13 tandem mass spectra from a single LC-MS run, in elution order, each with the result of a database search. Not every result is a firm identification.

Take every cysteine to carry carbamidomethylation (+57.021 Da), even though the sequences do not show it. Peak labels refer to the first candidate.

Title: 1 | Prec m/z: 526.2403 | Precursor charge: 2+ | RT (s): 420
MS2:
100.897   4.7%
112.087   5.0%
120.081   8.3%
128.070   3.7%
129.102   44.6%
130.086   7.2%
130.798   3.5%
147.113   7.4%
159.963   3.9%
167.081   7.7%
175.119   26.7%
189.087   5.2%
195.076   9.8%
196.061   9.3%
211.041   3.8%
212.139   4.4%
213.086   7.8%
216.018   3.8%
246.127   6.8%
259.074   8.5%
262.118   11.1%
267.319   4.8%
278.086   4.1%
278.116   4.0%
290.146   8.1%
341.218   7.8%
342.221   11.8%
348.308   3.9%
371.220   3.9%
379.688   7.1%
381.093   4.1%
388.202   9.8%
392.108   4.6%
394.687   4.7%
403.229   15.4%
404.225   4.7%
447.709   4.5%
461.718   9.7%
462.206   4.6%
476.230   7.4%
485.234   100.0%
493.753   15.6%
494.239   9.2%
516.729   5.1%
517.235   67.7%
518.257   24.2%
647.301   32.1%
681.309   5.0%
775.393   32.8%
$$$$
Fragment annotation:
m/z 175.119: y1 +R
m/z 290.146: y2 +D
m/z 403.229: y3 +I
m/z 518.257: y4 +D
m/z 647.301: y5 +E
m/z 775.393: y6 +K
m/z 388.202: y6++
m/z 461.718: y7++ +M(ox)
m/z 379.688: y6-NH3++
m/z 213.086: b2-CH4SO
m/z 259.074: b2-H2O
m/z 494.239: parent-CH4SO++
m/z 517.235: parent-H2O++
m/z 112.087: immonium R-NH3
Peptide: EM(ox)KEDIDR (99%)

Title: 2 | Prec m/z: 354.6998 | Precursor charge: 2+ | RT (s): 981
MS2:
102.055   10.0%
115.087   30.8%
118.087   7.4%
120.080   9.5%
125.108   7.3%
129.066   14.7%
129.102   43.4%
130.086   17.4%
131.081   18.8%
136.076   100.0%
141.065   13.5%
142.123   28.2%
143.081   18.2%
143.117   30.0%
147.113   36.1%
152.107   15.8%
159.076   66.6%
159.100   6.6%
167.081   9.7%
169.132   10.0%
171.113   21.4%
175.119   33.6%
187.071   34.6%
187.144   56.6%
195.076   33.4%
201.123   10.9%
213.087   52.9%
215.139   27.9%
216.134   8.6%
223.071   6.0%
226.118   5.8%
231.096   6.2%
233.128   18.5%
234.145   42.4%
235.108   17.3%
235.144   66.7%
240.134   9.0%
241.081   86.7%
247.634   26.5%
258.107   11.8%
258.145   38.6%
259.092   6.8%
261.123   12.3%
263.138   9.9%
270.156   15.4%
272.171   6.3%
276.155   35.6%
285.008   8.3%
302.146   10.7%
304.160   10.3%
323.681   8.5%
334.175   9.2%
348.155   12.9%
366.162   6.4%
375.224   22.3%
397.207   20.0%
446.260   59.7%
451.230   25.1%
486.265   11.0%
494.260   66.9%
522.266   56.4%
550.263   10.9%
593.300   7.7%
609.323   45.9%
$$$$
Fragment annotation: nothing assigned
Peptide: not identified

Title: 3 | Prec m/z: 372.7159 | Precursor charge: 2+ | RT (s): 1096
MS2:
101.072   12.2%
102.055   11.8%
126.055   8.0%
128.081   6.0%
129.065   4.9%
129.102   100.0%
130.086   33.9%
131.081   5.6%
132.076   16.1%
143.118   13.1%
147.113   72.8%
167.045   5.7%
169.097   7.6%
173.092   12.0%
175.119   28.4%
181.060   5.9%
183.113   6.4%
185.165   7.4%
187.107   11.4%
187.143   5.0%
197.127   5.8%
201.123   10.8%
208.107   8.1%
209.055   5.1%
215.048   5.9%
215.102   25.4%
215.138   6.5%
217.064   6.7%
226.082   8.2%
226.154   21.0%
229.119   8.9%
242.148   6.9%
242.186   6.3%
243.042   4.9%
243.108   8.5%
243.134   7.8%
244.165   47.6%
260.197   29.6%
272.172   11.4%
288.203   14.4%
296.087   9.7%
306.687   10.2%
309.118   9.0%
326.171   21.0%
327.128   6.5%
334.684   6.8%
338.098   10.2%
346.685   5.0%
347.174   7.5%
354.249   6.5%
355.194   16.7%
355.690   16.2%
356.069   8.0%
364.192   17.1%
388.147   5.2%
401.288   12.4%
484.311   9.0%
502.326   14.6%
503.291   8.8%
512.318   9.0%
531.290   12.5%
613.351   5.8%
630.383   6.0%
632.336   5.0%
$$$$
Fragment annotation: nothing assigned
Peptide: no confident match

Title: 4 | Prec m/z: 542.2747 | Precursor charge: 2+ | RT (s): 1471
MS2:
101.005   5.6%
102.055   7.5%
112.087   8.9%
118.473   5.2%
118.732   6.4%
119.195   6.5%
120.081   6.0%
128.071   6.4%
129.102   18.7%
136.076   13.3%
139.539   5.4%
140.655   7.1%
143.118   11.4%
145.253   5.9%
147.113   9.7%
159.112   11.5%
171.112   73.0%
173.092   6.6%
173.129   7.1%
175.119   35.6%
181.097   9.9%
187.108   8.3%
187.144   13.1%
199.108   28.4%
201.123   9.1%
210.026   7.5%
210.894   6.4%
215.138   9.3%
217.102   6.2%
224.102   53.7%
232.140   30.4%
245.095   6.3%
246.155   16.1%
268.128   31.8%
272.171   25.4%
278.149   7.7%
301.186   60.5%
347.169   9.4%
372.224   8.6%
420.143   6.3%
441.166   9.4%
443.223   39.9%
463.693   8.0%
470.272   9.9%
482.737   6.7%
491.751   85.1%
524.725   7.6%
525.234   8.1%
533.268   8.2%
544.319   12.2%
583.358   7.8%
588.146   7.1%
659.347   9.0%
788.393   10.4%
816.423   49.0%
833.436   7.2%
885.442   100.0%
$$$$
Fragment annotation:
m/z 175.119: y1 +R
m/z 544.319: y4 +QQL
m/z 659.347: y5 +D
m/z 788.393: y6 +E
m/z 885.442: y7 +P
m/z 443.223: y7++
m/z 491.751: y8++ +P
m/z 199.108: b2 +TP
m/z 181.097: b2-H2O
m/z 278.149: b3-H2O
m/z 171.112: a2
m/z 533.268: parent-H2O++
m/z 102.055: immonium E
m/z 112.087: immonium R-NH3
Peptide: TPPEDQQLR (98%)

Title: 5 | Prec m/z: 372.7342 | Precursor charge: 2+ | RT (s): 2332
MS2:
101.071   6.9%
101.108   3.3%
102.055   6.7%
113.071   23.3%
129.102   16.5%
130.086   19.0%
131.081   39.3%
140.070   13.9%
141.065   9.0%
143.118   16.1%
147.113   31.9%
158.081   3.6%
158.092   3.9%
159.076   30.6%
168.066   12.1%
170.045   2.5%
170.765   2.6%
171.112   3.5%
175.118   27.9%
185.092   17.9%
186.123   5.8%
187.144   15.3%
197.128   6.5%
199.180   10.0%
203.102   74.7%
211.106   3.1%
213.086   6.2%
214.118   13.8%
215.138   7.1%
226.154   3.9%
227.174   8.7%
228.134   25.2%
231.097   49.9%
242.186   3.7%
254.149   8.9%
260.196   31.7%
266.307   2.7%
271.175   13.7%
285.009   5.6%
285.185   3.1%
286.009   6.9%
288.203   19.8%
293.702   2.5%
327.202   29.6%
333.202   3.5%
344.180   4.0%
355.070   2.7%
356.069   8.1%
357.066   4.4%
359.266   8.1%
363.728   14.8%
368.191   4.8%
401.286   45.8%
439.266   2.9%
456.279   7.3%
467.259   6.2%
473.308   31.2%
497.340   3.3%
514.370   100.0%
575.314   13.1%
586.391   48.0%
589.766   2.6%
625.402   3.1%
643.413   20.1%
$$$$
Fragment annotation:
m/z 147.113: y1 +K
m/z 260.196: y2 +L
m/z 359.266: y3 +V
m/z 473.308: y4 +N
m/z 586.391: y5 +L
m/z 293.702: y5++
m/z 159.076: b2 +GT
m/z 129.102: y1-H2O
m/z 130.086: y1-NH3
m/z 242.186: y2-H2O
m/z 456.279: y4-NH3
m/z 285.185: y5-NH3++
m/z 141.065: b2-H2O
m/z 254.149: b3-H2O
m/z 368.191: b4-H2O
m/z 467.259: b5-H2O
m/z 131.081: a2
m/z 363.728: parent-H2O++
m/z 327.202: internal LNV
m/z 101.108: immonium K
Peptide: GTLNVLK (85%)

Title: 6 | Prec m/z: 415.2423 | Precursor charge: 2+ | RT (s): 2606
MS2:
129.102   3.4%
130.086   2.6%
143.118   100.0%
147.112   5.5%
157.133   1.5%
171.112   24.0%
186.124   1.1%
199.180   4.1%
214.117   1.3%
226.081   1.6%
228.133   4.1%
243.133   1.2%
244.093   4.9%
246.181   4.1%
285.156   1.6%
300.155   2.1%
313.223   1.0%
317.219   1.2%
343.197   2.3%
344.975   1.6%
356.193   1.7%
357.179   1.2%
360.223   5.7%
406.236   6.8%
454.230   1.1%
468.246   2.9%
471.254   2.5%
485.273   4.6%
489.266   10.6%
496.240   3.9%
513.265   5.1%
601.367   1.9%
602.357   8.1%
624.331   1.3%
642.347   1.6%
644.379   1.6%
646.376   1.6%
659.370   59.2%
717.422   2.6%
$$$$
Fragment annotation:
m/z 147.112: y1 +K
m/z 246.181: y2 +V
m/z 360.223: y3 +N
m/z 489.266: y4 +E
m/z 659.370: y6 +GL
m/z 171.112: b2 +GL
m/z 228.133: b3 +G
m/z 129.102: y1-H2O
m/z 130.086: y1-NH3
m/z 343.197: y3-NH3
m/z 471.254: y4-H2O
m/z 642.347: y6-NH3
m/z 143.118: a2
m/z 406.236: parent-H2O++
m/z 186.124: internal NV-CO
m/z 214.117: internal NV
m/z 226.081: internal EN-H2O
m/z 243.133: internal LE
m/z 244.093: internal EN
m/z 300.155: internal GLE
Peptide: GLGLENVK (95%)

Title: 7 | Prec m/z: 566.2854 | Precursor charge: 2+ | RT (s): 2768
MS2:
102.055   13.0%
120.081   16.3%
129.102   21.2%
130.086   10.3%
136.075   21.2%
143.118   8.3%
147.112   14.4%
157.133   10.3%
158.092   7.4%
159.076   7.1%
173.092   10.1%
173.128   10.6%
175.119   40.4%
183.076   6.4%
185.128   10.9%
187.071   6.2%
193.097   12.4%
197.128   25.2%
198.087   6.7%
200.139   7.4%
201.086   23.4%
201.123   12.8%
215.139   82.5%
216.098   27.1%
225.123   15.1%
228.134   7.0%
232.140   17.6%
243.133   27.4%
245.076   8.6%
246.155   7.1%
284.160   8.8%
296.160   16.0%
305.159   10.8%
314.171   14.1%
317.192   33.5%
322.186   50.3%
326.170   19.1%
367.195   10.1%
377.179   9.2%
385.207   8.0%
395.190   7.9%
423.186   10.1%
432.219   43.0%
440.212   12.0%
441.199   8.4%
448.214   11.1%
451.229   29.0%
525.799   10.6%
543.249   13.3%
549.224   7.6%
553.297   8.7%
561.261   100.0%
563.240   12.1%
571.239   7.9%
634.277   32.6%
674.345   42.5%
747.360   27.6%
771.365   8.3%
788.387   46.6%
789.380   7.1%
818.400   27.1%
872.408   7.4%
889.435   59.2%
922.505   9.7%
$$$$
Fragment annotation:
m/z 175.119: y1 +R
m/z 232.140: y2 +G
m/z 448.214: y4 +TD
m/z 563.240: y5 +D
m/z 634.277: y6 +A
m/z 747.360: y7 +L
m/z 818.400: y8 +A
m/z 201.086: b2 +EA
m/z 314.171: b3 +L
m/z 385.207: b4 +A
m/z 158.092: y1-NH3
m/z 183.076: b2-H2O
m/z 296.160: b3-H2O
m/z 367.195: b4-H2O
m/z 102.055: a1
m/z 173.092: a2
Peptide: EALALADTDGR (99%)
Probable co-eluting peptide: ELTNIEDAAR (2+), giving b2 243.133, y2 246.155, y3 317.192, y4 432.219, y5 561.261, y6 674.345, y7 788.387, y8 889.435

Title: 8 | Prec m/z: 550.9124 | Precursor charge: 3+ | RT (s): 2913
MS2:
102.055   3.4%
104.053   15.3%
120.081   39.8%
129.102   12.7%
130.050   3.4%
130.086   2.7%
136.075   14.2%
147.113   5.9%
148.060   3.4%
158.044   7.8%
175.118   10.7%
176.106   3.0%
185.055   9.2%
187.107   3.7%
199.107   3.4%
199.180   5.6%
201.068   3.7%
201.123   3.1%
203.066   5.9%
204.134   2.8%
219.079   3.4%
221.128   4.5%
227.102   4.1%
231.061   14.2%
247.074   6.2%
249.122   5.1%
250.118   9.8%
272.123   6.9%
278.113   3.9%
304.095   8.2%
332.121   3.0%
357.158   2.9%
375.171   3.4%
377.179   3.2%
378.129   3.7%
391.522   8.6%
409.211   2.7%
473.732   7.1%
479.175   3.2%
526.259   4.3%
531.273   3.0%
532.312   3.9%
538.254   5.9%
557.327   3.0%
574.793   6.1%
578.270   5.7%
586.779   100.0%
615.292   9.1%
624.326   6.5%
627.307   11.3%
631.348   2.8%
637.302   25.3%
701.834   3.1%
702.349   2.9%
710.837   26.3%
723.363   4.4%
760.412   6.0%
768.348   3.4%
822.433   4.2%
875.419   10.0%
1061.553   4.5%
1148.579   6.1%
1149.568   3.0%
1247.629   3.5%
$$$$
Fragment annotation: nothing assigned
Peptide: not identified

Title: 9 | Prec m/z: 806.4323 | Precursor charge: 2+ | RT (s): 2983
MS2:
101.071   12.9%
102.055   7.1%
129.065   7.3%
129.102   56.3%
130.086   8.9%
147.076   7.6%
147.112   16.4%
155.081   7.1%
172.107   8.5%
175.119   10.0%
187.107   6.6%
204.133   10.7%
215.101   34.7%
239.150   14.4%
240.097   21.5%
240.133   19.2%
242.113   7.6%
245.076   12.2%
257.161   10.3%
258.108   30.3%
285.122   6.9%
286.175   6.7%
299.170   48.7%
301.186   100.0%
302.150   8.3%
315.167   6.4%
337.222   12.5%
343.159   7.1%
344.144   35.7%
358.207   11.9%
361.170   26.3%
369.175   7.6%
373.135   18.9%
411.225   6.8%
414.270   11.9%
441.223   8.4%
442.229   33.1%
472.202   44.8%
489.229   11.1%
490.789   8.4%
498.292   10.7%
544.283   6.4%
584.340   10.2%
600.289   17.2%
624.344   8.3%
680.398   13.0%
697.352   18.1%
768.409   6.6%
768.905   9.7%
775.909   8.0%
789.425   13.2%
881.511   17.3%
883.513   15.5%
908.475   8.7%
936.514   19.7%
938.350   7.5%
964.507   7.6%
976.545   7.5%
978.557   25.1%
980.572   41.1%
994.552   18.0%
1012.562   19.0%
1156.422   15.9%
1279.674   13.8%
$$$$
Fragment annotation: nothing assigned
Peptide: not identified

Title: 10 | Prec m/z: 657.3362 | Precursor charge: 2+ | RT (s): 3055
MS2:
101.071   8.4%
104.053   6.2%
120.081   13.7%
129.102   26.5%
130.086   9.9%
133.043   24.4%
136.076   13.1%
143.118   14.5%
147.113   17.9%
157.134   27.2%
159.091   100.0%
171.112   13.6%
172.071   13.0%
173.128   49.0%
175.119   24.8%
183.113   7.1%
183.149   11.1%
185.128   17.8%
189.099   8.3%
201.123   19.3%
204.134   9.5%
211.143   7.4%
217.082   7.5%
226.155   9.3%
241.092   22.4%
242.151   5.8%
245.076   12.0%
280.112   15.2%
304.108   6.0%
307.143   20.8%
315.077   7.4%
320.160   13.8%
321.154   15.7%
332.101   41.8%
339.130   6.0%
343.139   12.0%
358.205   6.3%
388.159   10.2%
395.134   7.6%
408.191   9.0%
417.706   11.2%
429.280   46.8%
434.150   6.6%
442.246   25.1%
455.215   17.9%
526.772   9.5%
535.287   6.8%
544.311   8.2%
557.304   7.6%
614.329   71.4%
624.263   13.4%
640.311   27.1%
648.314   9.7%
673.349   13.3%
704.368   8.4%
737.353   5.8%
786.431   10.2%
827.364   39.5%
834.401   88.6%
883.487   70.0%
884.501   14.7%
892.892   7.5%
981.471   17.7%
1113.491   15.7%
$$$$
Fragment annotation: nothing assigned
Peptide: not identified

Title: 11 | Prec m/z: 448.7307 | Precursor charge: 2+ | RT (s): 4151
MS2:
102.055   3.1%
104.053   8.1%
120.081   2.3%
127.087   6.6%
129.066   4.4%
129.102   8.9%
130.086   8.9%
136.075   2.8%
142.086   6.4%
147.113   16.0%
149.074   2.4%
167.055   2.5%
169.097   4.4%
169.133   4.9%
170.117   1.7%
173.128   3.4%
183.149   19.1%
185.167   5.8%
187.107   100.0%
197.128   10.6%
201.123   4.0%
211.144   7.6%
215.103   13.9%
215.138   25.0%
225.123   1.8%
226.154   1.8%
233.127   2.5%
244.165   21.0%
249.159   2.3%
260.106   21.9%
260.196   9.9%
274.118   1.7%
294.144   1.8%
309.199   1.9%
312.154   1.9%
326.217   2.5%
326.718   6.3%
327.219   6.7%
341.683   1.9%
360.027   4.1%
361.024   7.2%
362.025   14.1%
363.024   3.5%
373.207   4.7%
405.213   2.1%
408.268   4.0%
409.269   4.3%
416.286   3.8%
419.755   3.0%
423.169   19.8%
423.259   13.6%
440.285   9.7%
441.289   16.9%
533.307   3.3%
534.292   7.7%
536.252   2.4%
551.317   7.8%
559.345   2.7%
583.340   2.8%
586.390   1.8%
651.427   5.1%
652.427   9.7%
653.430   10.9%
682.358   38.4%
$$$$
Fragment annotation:
m/z 147.113: y1 +K
m/z 260.196: y2 +L
m/z 423.259: y3 +Y
m/z 551.317: y4 +Q
m/z 682.358: y5 +M
m/z 341.683: y5++
m/z 215.103: b2 +DV
m/z 129.102: y1-H2O
m/z 130.086: y1-NH3
m/z 533.307: y4-H2O
m/z 534.292: y4-NH3
m/z 187.107: a2
m/z 260.106: internal MQ
m/z 405.213: internal QYL
m/z 423.169: internal MQY
m/z 536.252: internal MQYL
m/z 104.053: immonium M
m/z 136.075: immonium Y
Peptide: DVMQYLK (90%)

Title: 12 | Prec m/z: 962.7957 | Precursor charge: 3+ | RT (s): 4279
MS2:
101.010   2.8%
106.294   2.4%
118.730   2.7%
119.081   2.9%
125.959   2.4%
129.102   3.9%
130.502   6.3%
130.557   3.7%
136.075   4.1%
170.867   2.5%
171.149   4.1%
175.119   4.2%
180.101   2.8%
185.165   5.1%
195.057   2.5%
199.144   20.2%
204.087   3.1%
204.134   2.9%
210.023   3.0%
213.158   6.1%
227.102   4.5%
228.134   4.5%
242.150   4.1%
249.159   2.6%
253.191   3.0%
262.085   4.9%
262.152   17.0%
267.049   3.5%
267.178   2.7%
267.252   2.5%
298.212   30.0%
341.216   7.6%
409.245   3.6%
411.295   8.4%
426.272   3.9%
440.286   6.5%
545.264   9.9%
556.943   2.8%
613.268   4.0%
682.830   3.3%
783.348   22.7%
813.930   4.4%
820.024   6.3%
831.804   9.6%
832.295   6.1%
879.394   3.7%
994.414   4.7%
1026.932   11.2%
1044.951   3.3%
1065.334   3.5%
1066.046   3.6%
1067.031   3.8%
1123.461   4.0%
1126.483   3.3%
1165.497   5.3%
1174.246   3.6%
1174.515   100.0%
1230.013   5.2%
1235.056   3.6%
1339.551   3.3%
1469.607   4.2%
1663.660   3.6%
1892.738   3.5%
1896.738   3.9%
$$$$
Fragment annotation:
m/z 175.119: y1 +R
m/z 262.152: y2 +S
m/z 545.264: y5 +PAD
m/z 613.268: y11++
m/z 1469.607: y13 +DE
m/z 1026.932: y19++
m/z 1174.515: y22++ +PPT
m/z 199.144: b2 +VV
m/z 298.212: b3 +V
m/z 411.295: b4 +I
m/z 1165.497: y22-H2O++
m/z 1230.013: y23-NH3++
m/z 171.149: a2
m/z 185.165: internal VI-CO
m/z 213.158: internal VI
m/z 227.102: internal EP
m/z 228.134: internal NI
m/z 242.150: internal IQ
m/z 341.216: internal VIQ
m/z 440.286: internal VVIQ
Peptide: VVVIQPPTPSGNIDDEPSEETHPADSR (90%)

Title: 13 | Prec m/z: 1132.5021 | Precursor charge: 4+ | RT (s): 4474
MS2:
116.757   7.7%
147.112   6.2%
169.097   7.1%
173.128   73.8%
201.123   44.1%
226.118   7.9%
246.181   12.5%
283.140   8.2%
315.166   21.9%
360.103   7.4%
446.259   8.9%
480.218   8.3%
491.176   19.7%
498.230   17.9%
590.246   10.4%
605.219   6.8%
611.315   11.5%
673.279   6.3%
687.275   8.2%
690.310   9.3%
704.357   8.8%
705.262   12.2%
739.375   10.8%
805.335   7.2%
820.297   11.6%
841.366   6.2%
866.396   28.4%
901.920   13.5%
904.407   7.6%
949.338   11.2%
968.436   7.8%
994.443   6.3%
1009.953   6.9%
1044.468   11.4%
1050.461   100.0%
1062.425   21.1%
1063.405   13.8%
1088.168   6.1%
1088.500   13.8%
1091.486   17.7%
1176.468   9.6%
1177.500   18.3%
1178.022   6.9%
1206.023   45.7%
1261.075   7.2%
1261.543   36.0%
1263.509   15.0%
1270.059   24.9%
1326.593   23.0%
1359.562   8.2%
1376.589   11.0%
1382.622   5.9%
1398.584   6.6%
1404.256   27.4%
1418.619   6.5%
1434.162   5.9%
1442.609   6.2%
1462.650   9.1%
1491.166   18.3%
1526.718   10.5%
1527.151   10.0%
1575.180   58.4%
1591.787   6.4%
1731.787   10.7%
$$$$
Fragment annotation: nothing assigned
Peptide: no reliable match

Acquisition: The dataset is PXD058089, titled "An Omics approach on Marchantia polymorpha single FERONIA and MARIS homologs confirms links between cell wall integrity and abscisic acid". In terms of species, the sample is from Marchantia polymorpha. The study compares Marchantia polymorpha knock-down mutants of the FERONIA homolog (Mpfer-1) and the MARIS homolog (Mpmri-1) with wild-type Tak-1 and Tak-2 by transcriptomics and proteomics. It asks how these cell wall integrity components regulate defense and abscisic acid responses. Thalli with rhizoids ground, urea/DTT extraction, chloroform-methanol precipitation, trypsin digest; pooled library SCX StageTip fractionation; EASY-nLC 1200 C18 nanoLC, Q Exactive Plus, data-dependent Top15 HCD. Sample details: run type: fraction series; material: thallus with rhizoids; pooled conditions: Tak-1, Tak-2, Mpfer-1, Mpmri-1; extract: strong cation exchange fractionation; fraction: SCX fraction 5. The proteins had been digested by trypsin. The instrument was Q Exactive Plus, and the fragmentation method was HCD.